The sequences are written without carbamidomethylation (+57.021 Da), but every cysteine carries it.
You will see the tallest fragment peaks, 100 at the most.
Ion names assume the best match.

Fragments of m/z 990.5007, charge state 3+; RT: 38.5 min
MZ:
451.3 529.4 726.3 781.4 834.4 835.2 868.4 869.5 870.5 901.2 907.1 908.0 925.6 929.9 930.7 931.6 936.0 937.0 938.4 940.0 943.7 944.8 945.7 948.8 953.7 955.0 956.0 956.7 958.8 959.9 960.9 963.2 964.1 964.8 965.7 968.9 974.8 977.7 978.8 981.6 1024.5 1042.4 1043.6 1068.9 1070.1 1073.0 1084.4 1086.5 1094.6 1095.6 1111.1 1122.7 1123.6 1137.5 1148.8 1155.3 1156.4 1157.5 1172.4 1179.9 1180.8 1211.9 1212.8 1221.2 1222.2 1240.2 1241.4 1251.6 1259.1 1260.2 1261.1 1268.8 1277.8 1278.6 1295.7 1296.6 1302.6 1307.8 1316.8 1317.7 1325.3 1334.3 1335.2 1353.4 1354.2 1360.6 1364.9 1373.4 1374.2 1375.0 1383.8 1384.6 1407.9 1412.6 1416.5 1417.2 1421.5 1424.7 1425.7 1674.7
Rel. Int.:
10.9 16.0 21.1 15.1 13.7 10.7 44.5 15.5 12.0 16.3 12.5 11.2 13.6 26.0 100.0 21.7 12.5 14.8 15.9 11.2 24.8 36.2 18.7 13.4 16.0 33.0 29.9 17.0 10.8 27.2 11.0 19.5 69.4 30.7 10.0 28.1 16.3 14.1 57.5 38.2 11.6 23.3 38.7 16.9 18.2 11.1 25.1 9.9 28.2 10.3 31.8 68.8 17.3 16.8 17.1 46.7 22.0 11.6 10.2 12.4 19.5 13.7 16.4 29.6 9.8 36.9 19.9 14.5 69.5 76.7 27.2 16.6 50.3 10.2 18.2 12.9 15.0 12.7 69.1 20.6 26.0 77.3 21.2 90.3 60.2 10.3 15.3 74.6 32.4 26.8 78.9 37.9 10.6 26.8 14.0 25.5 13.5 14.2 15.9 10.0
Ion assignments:
y5	529.4
y7	781.4
y8	868.4
y9	981.6
y10	1094.6
y12	1295.7
y13	1424.7
y16++	834.4
y18++	964.8
y21++	1122.7
y22++	1179.9
y23++	1260.2
y24++	1316.8
y25++	1373.4
y26+++	944.8
b4	451.3
b6	726.3
b9	1042.4
b11	1302.6
b15	1674.7
b17++	938.4
b22++	1221.2
b23++	1277.8
b24++	1334.3
b25++	1383.8
b9-H2O	1024.5
b10-H2O	1137.5
y8 iso1	869.5
y10 iso1	1095.6
y12 iso1	1296.6
y13 iso1	1425.7
Rank 1: HSLICDGCVIFGSVENSIISHDIIVGK
ID confidence: 0.99
Other possibilities: -
Modifications: only the fixed ones | Calculated monoisotopic mass: 2968.4787 Da | Precursor error: +0.5 ppm | Intensity explained: 37% | Protein: Glucose-1-phosphate adenylyltransferase (glgC, A0AAC9QTF4) | Protein's organism: Eubacterium limosum | Measured neutral mass: 2968.480 Da

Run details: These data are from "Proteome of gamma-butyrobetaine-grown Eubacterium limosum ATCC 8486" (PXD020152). The analysed material came from Eubacterium limosum. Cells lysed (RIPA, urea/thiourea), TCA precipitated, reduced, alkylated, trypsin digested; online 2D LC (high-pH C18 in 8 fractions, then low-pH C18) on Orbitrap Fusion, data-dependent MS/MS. Proteolysis: trypsin. The instrument used was Orbitrap Fusion. Fragment m/z values are accurate only to about 0.5.